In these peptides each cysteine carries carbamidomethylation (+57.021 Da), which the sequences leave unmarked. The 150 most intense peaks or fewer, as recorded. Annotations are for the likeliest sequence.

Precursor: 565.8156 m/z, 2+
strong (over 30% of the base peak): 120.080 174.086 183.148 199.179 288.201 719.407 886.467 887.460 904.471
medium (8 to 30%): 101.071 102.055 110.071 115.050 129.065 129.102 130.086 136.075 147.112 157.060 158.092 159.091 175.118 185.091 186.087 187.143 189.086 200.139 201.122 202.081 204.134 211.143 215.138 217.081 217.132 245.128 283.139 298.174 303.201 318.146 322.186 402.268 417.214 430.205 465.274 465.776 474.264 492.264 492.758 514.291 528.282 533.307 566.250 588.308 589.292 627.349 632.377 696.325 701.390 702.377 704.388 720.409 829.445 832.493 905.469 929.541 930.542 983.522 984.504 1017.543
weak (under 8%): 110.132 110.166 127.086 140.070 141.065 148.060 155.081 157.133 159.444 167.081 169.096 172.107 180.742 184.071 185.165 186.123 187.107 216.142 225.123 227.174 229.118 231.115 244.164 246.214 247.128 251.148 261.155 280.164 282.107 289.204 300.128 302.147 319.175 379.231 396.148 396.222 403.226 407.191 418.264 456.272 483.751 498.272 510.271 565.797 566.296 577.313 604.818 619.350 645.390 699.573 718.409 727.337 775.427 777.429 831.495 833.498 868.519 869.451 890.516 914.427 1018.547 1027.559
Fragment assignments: 719.407 y7+ | 174.086 a2+ | 929.541 y9+ | 129.102 y1-H2O+ | 465.274 y9++ | 832.493 y8+ | 147.112 y1+ | 202.081 b2+ | 720.409 y7+ isotope | 303.201 y3+ | 204.134 y2+ | 701.390 y7-H2O+ | 930.542 y9+ isotope | 417.214 int(SVMV) | 465.776 y9++ isotope | 130.086 y1-NH3+ | 627.349 int(PISVMV) | 702.377 y7-NH3+ | 533.307 y5+ | 318.146 int(SVM) | 298.174 int(SPI) | 402.268 y4+ | 984.504 b10+ | 528.282 int(PISVM) | 632.377 y6+ | 186.123 y2-H2O+ | 280.164 int(SPI-H2O) | 833.498 y8+ isotope | 282.107 b3-NH3+ | 187.107 y2-NH3+ | 456.272 y9-H2O++ | 184.071 b2-H2O+
Match: NSPISVMVVGK (99%)
Mods: none | Mass error: +0.1 ppm | Backbone bonds with an ion: 9 of 10 | Protein match: Filamin-A-like (LOC116305872, A0A6P8IWE9) | Protein positions: 2053-2063 | Residues whose order the peaks leave open: N1-S2
Probable second peptide in the scan: FPGQLNADLR (2+, m/z 565.80): 175.118 y1+ | 245.128 b2+ | 288.201 y2+ | 302.147 b3+ | 403.226 y3+ | 430.205 b4+ | 474.264 y4+ | 588.308 y5+ | 829.445 y7+ | 886.467 y8+ | 983.522 y9+

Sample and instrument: The sample originates from Actinia fragacea. Recorded for this sample: extract: SDT buffer protein extract, trypsin digest. Protease used: trypsin. Instrument used: Q Exactive HF.